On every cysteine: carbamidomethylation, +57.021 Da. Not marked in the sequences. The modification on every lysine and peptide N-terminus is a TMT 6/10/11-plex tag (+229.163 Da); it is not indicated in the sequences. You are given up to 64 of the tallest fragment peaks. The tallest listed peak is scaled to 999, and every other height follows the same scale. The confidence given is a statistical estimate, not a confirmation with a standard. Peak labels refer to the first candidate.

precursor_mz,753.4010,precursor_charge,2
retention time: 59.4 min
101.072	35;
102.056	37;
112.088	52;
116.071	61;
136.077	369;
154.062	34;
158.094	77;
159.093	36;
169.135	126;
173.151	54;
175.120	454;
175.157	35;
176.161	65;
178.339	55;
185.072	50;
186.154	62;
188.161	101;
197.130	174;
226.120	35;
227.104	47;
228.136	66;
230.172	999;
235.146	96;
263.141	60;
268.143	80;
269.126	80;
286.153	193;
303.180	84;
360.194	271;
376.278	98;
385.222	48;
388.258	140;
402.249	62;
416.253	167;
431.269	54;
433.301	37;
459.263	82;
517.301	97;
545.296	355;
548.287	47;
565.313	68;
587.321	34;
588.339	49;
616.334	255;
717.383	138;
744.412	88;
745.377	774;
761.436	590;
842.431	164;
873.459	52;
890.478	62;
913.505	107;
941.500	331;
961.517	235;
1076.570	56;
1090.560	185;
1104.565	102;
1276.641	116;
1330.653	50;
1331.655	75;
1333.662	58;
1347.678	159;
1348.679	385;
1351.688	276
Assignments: y1 +R (175.120), y2 +Q (303.180), y3 +V (402.249), y4 +Y (565.313), y6 +PV (761.436), y7 +E (890.478), y8 +A (961.517), y9 +E (1090.560), b1 +W (416.253), b2 +E (545.296), b3 +A (616.334), b4 +E (745.377), b5 +P (842.431), b6 +V (941.500), b7 +Y (1104.565), y1-NH3 (158.094), y2-NH3 (286.153), y3-NH3 (385.222), y4-NH3 (548.287), y6-NH3 (744.412), y7-NH3 (873.459), a1 (388.258), a2 (517.301), a3 (588.339), a4 (717.383), a6 (913.505), a7 (1076.570), internal PV-CO (169.135), internal PV (197.130), internal EP (227.104), internal VQ (228.136), internal VY-CO (235.146), internal VY (263.141), internal PVY (360.194), internal PVYV (459.263), internal PVYVQ (587.321), imm Q (101.072), imm E (102.056), imm R-NH3 (112.088), imm Y (136.077), imm W (159.093), tag ion (230.172)
Proposed sequence: WEAEPVYVQR (99%)
Calculated mass: 1504.7877 Da
Precursor mass error: -0.2 ppm
Matched intensity: 79%
Bonds covered: 9 of 9
Protein: Zinc-alpha-2-glycoprotein (AZGP1, P25311)
Location: 168-177
Protein's organism: Homo sapiens

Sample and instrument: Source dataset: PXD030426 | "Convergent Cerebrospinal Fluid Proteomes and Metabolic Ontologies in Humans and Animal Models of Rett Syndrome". Organisms in this study: Homo sapiens and Rattus norvegicus. Proteins were digested with trypsin. How were the spectra acquired? On Orbitrap Fusion Lumos, using HCD.